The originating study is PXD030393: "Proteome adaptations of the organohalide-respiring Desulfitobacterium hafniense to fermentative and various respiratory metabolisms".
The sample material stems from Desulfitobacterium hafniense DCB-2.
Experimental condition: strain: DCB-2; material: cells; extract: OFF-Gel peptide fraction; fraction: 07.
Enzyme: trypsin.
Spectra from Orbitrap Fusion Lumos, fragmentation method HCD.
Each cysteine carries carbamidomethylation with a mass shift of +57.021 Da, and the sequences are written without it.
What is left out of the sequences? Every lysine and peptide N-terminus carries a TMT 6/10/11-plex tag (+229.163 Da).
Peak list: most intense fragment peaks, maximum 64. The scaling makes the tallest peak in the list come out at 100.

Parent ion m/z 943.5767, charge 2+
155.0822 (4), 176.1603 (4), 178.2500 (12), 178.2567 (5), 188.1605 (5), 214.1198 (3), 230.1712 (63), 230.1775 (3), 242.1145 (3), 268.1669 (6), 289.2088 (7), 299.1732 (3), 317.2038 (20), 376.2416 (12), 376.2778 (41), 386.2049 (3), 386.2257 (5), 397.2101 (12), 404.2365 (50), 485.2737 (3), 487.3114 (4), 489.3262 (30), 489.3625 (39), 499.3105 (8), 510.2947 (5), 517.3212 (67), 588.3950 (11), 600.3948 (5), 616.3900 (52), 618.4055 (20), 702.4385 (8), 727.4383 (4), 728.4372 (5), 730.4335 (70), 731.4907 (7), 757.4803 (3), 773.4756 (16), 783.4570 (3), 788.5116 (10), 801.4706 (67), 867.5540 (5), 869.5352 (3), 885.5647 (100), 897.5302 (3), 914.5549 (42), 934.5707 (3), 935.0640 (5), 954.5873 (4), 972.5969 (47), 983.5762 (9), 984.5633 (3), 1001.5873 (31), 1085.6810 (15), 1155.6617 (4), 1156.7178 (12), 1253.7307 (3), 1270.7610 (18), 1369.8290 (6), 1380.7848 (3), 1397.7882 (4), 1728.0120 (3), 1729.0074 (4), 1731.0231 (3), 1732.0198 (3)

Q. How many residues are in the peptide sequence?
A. A total of 14 residues.

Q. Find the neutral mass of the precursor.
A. It comes to 1885.139 Da, via (m/z − 1.00728) × 2.

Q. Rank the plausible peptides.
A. SSLVNALSPGLELK [very strong, 99%]

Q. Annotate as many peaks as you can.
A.
155.0822,internal-PG
214.1198,internal-VN
230.1712,cleaved tag
242.1145,internal-SPG
268.1669,internal-PGL
289.2088,a1
299.1732,internal-NAL
317.2038,b1
376.2416,a2
376.2778,y1
386.2049,internal-NALS
386.2257,b2-H2O
397.2101,internal-PGLE
404.2365,b2
489.3262,a3
489.3625,y2
499.3105,b3-H2O
510.2947,internal-PGLEL
517.3212,b3
588.3950,a4
600.3948,y3-H2O
616.3900,b4
618.4055,y3
702.4385,a5
730.4335,b5
731.4907,y4
773.4756,a6
783.4570,b6-H2O
788.5116,y5
801.4706,b6
867.5540,y6-H2O
885.5647,y6
897.5302,b7-NH3
914.5549,b7
934.5707,parent-H2O²⁺
935.0640,parent-NH3²⁺
954.5873,y7-H2O
972.5969,y7
983.5762,b8-H2O
984.5633,b8-NH3
1001.5873,b8
1085.6810,y8
1155.6617,b10
1156.7178,y9
1253.7307,y10-NH3
1270.7610,y10
1369.8290,y11
1397.7882,b12

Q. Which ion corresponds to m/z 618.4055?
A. m/z 618.4055 is y3: the last 3 residues (ELK), charge 1+.